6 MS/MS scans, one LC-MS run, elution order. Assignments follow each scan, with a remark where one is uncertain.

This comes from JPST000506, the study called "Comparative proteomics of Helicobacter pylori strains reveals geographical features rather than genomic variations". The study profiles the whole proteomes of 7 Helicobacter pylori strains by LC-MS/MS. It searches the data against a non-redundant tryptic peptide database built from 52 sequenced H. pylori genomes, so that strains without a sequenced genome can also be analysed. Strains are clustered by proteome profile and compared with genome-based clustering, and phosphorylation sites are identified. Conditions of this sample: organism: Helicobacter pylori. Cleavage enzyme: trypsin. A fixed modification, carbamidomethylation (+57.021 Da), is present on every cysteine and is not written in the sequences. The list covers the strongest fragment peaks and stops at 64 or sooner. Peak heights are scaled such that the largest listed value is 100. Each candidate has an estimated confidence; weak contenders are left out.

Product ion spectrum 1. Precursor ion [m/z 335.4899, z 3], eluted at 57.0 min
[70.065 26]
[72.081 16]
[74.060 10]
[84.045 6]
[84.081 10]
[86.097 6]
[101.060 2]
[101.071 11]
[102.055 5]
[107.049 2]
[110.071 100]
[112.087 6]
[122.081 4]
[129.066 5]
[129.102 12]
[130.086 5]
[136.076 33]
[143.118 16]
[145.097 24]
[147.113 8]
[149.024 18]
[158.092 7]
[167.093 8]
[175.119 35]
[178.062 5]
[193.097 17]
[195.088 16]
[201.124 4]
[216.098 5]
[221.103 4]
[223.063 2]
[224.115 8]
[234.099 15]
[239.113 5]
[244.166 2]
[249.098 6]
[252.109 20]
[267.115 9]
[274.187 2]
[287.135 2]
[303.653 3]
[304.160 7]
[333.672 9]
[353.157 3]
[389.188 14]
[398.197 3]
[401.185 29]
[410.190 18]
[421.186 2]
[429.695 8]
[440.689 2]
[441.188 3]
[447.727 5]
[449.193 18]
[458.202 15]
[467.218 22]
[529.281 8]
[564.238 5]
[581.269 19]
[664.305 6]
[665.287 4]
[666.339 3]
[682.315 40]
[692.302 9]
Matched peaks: 175.12 -> y1, 304.16 -> y2, 581.27 -> y4, 682.32 -> y5, 410.19 -> y6(2+), 129.07 -> b2, 287.14 -> y2-NH3, 564.24 -> y4-NH3, 664.31 -> y5-H2O, 665.29 -> y5-NH3, 401.19 -> y6-H2O(2+), 429.70 -> y7-H2O(2+), 458.20 -> y8-H2O(2+), 101.07 -> a2, 158.09 -> a3, 167.09 -> int(GH-CO), 195.09 -> int(GH), 216.10 -> int(TN), 221.10 -> int(HT-H2O), 239.11 -> int(HT), 252.11 -> int(GGH), 353.16 -> int(HTN), 74.06 -> imm. T, 84.05 -> imm. E-H2O, 102.06 -> imm. E, 110.07 -> imm. H, 112.09 -> imm. R-NH3, 136.08 -> imm. Y
Leading candidate: AGGHTNYER
Reliability: 99%
Calculated monoisotopic mass: 1003.4472 Da | Explained intensity: 57% | Bonds covered: 6 of 8 | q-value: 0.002

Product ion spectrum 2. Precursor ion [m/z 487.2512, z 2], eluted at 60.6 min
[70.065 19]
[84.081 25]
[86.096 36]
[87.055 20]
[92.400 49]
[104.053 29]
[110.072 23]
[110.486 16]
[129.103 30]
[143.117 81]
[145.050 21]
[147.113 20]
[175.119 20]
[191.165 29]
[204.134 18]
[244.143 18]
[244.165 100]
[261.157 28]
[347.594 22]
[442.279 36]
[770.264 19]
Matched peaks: none made
Leading candidate: none found

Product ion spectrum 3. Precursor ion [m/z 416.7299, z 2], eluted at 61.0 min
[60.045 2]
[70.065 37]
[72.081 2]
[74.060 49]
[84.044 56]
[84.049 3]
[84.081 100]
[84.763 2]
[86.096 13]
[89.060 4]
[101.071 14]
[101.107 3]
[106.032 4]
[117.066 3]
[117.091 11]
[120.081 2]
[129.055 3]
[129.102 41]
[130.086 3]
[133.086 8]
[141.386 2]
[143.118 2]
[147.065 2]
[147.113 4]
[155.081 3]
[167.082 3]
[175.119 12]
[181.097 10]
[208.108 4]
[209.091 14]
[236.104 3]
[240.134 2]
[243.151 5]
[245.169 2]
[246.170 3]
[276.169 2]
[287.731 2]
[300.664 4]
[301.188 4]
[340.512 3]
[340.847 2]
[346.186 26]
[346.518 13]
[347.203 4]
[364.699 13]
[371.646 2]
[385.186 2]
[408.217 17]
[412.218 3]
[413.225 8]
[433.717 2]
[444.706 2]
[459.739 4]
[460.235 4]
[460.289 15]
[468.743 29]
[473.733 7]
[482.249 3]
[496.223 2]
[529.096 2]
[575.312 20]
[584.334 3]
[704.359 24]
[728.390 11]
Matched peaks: 175.12 -> y1, 276.17 -> y2, 347.20 -> y3, 460.29 -> y4, 575.31 -> y5, 704.36 -> y6, 240.13 -> b2-H2O, 101.11 -> a1, 408.22 -> prec-NH3(2+), 74.06 -> imm. T, 84.04 -> imm. E-H2O, 84.08 -> imm. K-NH3, 86.10 -> imm. L/I
Leading candidate: KEDLATR
Reliability: 95%
Calculated monoisotopic mass: 831.4450 Da | Explained intensity: 48% | Bonds covered: 6 of 6 | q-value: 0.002

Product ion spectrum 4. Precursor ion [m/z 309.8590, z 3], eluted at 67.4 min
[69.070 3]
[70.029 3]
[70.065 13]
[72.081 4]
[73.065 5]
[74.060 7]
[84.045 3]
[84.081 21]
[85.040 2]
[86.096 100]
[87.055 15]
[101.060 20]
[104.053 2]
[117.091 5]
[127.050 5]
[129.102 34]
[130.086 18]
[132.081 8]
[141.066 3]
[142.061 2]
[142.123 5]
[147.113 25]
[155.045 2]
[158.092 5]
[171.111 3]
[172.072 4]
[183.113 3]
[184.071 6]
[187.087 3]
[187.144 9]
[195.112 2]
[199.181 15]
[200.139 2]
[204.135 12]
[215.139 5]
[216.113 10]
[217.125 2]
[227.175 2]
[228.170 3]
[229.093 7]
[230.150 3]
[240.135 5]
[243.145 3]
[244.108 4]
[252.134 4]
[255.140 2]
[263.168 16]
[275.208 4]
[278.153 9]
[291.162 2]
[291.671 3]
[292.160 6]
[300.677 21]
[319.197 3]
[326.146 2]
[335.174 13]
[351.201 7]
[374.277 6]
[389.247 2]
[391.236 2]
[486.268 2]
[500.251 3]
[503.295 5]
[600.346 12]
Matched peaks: 147.11 -> y1, 74.06 -> y1(2+), 275.21 -> y2, 389.25 -> y3, 503.30 -> y4, 600.35 -> y5, 300.68 -> y5(2+), 351.20 -> y6(2+), 227.18 -> b2, 391.24 -> b7(2+), 129.10 -> y1-H2O, 130.09 -> y1-NH3, 486.27 -> y4-NH3, 292.16 -> y5-NH3(2+), 199.18 -> a2, 187.14 -> int(IT-CO), 215.14 -> int(IT), 229.09 -> int(NN), 243.15 -> int(NK), 326.15 -> int(PNN), 70.07 -> imm. P, 84.08 -> imm. K-NH3, 86.10 -> imm. L/I, 87.06 -> imm. N
Leading candidate: LITPNNKK
Reliability: 90%
Calculated monoisotopic mass: 926.5549 Da | Explained intensity: 63% | Bonds covered: 6 of 7 | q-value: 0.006

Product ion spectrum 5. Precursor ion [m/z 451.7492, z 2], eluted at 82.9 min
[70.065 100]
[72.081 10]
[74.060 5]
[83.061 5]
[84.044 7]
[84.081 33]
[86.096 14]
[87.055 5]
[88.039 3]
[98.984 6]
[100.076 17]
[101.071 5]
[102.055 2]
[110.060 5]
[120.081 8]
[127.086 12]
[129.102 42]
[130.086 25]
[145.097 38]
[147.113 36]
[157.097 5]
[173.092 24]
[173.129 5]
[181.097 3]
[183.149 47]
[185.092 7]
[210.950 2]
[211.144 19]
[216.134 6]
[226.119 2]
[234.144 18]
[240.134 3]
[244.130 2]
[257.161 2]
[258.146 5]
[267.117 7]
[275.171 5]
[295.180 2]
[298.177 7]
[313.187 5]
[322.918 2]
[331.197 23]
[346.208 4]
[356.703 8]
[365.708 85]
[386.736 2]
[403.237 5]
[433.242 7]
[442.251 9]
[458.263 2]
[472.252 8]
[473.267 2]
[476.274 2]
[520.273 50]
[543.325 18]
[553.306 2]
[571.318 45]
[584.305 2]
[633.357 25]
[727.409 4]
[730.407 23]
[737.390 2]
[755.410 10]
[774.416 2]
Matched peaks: 147.11 -> y1, 275.17 -> y2, 346.21 -> y3, 433.24 -> y4, 520.27 -> y5, 633.36 -> y6, 730.41 -> y7, 365.71 -> y7(2+), 173.09 -> b2, 129.10 -> y1-H2O, 130.09 -> y1-NH3, 257.16 -> y2-H2O, 258.15 -> y2-NH3, 356.70 -> y7-H2O(2+), 145.10 -> a2, 183.15 -> int(PL-CO), 211.14 -> int(PL), 298.18 -> int(PLS), 584.31 -> int(PLSSAQ), 70.07 -> imm. P, 74.06 -> imm. T, 84.04 -> imm. Q-NH3, 84.08 -> imm. K-NH3, 86.10 -> imm. L/I, 101.07 -> imm. Q
Leading candidate: ATPLSSAQK
Reliability: 95%
Calculated monoisotopic mass: 901.4869 Da | Explained intensity: 69% | Bonds covered: 7 of 8 | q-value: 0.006

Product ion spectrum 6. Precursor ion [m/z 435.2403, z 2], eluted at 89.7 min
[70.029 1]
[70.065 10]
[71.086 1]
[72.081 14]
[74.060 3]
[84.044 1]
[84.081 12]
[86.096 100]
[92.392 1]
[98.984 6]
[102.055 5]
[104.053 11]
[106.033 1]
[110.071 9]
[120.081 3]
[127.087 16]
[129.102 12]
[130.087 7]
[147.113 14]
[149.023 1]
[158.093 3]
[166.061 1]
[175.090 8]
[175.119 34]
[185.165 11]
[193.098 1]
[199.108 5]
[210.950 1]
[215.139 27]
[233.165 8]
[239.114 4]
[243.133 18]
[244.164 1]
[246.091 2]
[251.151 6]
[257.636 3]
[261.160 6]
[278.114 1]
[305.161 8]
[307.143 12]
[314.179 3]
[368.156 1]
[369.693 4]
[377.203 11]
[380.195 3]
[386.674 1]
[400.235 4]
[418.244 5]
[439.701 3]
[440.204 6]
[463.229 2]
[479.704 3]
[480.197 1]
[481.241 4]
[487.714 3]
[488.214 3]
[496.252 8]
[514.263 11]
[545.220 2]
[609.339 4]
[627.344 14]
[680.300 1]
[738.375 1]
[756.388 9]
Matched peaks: 147.11 -> y1, 377.20 -> y3, 514.26 -> y4, 257.64 -> y4(2+), 627.34 -> y5, 314.18 -> y5(2+), 756.39 -> y6, 243.13 -> b2, 129.10 -> y1-H2O, 130.09 -> y1-NH3, 496.25 -> y4-H2O, 609.34 -> y5-H2O, 738.38 -> y6-H2O, 369.69 -> y6-H2O(2+), 215.14 -> a2, 239.11 -> int(HT), 251.15 -> int(IH), 368.16 -> int(HTE), 380.20 -> int(EIH), 481.24 -> int(EIHT), 74.06 -> imm. T, 84.04 -> imm. E-H2O, 84.08 -> imm. K-NH3, 86.10 -> imm. L/I, 102.06 -> imm. E, 110.07 -> imm. H
Leading candidate: LEIHTEK
Reliability: 80%